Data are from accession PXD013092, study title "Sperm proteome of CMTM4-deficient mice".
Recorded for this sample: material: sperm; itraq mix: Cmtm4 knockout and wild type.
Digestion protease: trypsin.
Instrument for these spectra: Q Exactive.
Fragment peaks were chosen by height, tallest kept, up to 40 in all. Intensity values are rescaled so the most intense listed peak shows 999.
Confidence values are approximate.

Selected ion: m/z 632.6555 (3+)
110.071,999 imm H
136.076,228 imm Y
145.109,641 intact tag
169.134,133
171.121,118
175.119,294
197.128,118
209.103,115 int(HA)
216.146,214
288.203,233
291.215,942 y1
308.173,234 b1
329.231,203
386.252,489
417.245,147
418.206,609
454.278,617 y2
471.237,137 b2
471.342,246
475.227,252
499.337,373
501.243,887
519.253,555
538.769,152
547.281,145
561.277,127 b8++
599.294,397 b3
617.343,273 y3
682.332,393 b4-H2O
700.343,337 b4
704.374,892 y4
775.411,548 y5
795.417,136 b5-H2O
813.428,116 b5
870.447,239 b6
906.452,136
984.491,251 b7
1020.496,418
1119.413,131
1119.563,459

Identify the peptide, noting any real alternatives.
  [iTRAQ4plex]-YYQTIGNHASYYK[iTRAQ4plex]: confident, 99%

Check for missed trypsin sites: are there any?
None.

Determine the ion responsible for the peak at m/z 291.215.
m/z 291.215 is due to y1, that is, the last residue (K), charge 1+.